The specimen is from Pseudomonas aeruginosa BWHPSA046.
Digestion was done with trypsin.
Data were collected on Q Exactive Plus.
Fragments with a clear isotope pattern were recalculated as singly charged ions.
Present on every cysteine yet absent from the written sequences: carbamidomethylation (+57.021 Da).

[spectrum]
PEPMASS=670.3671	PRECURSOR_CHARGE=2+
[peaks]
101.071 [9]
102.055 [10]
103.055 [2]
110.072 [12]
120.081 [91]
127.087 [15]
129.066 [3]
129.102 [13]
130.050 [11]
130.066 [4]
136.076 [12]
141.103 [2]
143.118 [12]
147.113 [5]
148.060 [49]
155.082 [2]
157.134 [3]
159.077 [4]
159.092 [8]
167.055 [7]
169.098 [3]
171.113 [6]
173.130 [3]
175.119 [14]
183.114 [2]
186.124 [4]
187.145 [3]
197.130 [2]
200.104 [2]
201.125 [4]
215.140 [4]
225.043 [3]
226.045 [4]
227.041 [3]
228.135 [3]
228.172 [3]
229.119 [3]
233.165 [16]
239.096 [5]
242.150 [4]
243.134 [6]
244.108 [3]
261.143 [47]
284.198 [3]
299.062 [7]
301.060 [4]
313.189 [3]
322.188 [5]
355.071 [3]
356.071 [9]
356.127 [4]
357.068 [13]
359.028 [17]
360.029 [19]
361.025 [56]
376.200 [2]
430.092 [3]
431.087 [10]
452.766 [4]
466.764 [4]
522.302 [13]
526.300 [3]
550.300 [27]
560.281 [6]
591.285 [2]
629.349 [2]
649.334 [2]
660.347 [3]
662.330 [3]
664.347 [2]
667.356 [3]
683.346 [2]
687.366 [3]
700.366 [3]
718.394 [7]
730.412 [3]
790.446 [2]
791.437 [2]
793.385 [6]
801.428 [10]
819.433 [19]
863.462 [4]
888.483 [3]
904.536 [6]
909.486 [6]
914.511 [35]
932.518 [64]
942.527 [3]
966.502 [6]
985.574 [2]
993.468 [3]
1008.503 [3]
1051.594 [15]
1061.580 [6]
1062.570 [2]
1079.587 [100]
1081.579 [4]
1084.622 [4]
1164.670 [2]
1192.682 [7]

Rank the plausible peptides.
GLLEHPATLFLE
ID confidence: near certain, 99%

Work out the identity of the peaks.
b10: 1079.587
imm. F: 120.081
b9: 932.518
y1: 148.060
y2: 261.143
b9-H2O: 914.511
b5: 550.300
b8: 819.433
a10: 1051.594
a5: 522.302
imm. H: 110.072
a2: 143.118
y1-H2O: 130.050
imm. E: 102.055
b8-H2O: 801.428
b11: 1192.682
b7: 718.394
y2-H2O: 243.134
y8-H2O: 909.486
b10-H2O: 1061.580
b2: 171.113
int(TL): 215.140
b9++: 466.764
b7-H2O: 700.366
int(PA): 169.098
int(TL-CO): 187.145
b3: 284.198
b6-H2O: 629.349
y7: 790.446
a8: 791.437
int(PA-CO): 141.103
int(TL-H2O): 197.130

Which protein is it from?
Lipoamide acyltransferase component of branched-chain alpha-keto acid dehydrogenase complex (bkdB, Q9I1M0), residues 417 to 428.

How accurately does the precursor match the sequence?
Theoretical m/z = 670.3665, thus error = +1.0 ppm.

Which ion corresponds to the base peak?
m/z 1079.587 is due to b10, that is, the first 10 residues (GLLEHPATLF), charge 1+.

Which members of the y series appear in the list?
y1, y2 and y7.